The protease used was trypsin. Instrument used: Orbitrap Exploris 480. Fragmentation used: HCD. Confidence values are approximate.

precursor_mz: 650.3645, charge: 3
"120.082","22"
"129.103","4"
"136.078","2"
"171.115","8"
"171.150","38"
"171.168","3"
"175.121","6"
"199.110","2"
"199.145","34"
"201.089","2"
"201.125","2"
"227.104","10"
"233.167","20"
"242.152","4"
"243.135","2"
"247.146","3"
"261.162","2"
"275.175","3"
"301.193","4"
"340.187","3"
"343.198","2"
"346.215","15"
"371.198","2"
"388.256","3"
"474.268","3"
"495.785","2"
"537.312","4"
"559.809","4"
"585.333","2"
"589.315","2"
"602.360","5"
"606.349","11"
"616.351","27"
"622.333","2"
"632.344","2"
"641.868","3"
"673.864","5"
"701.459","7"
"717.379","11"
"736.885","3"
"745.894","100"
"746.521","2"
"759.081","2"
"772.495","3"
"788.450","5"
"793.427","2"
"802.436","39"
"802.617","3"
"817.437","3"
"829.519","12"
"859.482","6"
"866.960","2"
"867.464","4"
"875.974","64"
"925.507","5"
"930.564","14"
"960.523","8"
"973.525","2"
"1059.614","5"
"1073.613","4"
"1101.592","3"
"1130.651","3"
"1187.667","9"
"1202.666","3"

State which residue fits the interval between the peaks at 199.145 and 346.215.
Here the gap is 147.070, a match for phenylalanine (F) with its residue mass of 147.068.

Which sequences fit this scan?
1. VVFIGSDLGAGVLDQFRR (prob. 99%)

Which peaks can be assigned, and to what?
immonium F at 120.082, a2 at 171.150, y1 at 175.121, b2 at 199.145, int(FI-CO) at 233.167, int(VF) at 247.146, int(FI) at 261.162, b3 at 346.215, y8 2+ at 495.785, y10 2+ at 559.809, b6-H2O at 585.333, y4-NH3 at 589.315, y4 at 606.349, y11 2+ at 616.351, y12 2+ at 673.864, y13 2+ at 717.379, y14-H2O 2+ at 736.885, y14 2+ at 745.894, y15-H2O 2+ at 793.427, y15 2+ at 802.436, y6-NH3 at 817.437, y16-H2O 2+ at 866.960, y16-NH3 2+ at 867.464, y16 2+ at 875.974, y17 2+ at 925.507, y8-NH3 at 973.525, y10-NH3 at 1101.592
Probably co-isolated: IGAETGASILLGAK/2 at m/z 650.88, with b2 at 171.115, b3 at 242.152, y3 at 275.175, y4 at 388.256, y7 at 701.459, y8 at 772.495, y9 at 829.519, y10 at 930.564, y11 at 1059.614, y12 at 1130.651, y13 at 1187.667